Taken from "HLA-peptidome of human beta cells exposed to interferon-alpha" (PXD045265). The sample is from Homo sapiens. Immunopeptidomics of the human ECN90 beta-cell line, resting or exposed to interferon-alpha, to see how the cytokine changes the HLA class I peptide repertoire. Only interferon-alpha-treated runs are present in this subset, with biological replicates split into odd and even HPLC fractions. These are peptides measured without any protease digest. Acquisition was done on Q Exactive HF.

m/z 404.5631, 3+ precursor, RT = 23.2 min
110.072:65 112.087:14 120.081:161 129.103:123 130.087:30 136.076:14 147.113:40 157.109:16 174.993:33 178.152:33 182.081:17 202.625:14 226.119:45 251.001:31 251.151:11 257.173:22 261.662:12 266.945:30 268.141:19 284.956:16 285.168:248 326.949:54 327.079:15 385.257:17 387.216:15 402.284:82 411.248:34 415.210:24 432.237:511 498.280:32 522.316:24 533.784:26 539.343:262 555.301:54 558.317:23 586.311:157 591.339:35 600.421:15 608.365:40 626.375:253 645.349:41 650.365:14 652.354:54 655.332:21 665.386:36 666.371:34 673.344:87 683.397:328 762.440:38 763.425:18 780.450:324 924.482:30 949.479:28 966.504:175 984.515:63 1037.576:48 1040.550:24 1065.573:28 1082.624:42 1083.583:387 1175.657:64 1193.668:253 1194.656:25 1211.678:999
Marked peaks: y1 +K (147.11) | y3 +RV (402.28) | y4 +H (539.34) | y5 +S (626.38) | y6 +G (683.40) | y7 +P (780.45) | b2 +RQ (285.17) | b3 +F (432.24) | b5 +PG (586.31) | b6 +S (673.34) | b8 +HR (966.50) | b9 +V (1065.57) | y1-H2O (129.10) | y1-NH3 (130.09) | y3-NH3 (385.26) | y4-NH3 (522.32) | y4-NH3^2 (261.66) | y5-H2O (608.37) | y6-H2O (665.39) | y6-NH3 (666.37) | y7-H2O (762.44) | y7-NH3 (763.43) | y9-H2O (1037.58) | b2-NH3 (268.14) | b3-NH3 (415.21) | b6-H2O (655.33) | b8-NH3 (949.48) | a2 (257.17) | a5 (558.32) | a6 (645.35) | precursor (1211.68) | imm(H) (110.07) | imm(R-NH3) (112.09) | imm(F) (120.08)
Assignment: RQFPGSHRVK
ID confidence: near certain, 99%
Formula: C53H86N20O13
Explained intensity: 74%
Organism: Homo sapiens